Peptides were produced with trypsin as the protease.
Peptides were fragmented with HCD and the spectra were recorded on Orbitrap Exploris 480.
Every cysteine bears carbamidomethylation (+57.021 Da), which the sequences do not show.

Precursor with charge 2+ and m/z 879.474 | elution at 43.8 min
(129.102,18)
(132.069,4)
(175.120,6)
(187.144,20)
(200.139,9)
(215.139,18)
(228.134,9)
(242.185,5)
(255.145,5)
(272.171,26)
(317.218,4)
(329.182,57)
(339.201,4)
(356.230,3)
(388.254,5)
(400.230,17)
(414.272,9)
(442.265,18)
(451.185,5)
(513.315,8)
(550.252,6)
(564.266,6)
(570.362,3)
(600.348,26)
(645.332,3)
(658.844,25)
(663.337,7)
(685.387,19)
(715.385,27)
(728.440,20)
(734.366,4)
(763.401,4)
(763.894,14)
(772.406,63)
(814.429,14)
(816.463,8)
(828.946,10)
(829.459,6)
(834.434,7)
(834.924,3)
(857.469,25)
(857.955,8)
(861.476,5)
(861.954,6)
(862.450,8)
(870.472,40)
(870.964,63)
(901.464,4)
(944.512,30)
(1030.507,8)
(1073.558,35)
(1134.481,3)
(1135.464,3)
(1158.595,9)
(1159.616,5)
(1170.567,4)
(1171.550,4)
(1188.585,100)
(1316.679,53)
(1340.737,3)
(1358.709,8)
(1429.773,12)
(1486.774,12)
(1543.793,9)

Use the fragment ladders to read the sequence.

Precursor neutral mass is 1756.933 Da (m/z 879.474, charge state 2+).

y ladder as read from the C-terminus, with water plus a proton (19.018) as the base:
y1 175.120: +156.102 = R
y2 272.171: +97.051 = P
y3 400.230: +128.059 = Q
y4 513.315: +113.085 = L/I
y5 600.348: +87.033 = S
y6 728.440: +128.092 = K
y8 944.512: +216.072 = possibly D + T, or E + S
y9 1073.558: +129.046 = E
y10 1188.585: +115.027 = D
y11 1316.679: +128.094 = K
y12 1429.773: +113.094 = L/I
Last y ion to MH+: 328.17 = residues not identified by this step

Reading from the N-terminal end, the b series starts at a proton (1.007):
b2 215.139: +214.132 = possibly L/I + T
b3 329.182: +114.043 = N
b4 442.265: +113.083 = L/I
b5 570.362: +128.097 = K
b6 685.387: +115.025 = D
b7 814.429: +129.042 = E
b8 901.464: +87.035 = S
b9 1030.507: +129.043 = E
b10 1158.595: +128.088 = K
b12 1358.709: +200.114 = possibly L/I + S, or T + V
b13 1486.774: +128.065 = Q
Remainder from the last b ion to MH+ minus water: 253.16 = possibly P + R

These singly charged ions give only part of the sequence: {214.132}NLKDESEKSLQPR. I and L are not distinguished.

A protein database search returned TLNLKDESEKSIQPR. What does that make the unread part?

TL accounts for the 214.132 gap (calc. 214.132).
Calculated mass 1756.932 Da; observed 1756.933 Da.

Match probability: 0.99
What each peak is:
y1: 175.120
y2: 272.171
y3: 400.230
y4: 513.315
y5: 600.348
y6: 728.440
y8: 944.512
y9: 1073.558
y10: 1188.585
y11: 1316.679
y11^2: 658.844
y12: 1429.773
y12^2: 715.385
y13: 1543.793
y13^2: 772.406
y14^2: 828.946
b2: 215.139
b3: 329.182
b4: 442.265
b5: 570.362
b6: 685.387
b7: 814.429
b8: 901.464
b9: 1030.507
b10: 1158.595
b12: 1358.709
b13: 1486.774
y2-NH3: 255.145
y10-H2O: 1170.567
y10-NH3: 1171.550
y13-H2O^2: 763.401
y13-NH3^2: 763.894
a2: 187.144
a4: 414.272
parent-H2O^2: 870.472
parent-NH3^2: 870.964
internal LN-CO: 200.139
internal LN: 228.134
internal LK: 242.185
internal IQP: 339.201
internal NLK: 356.230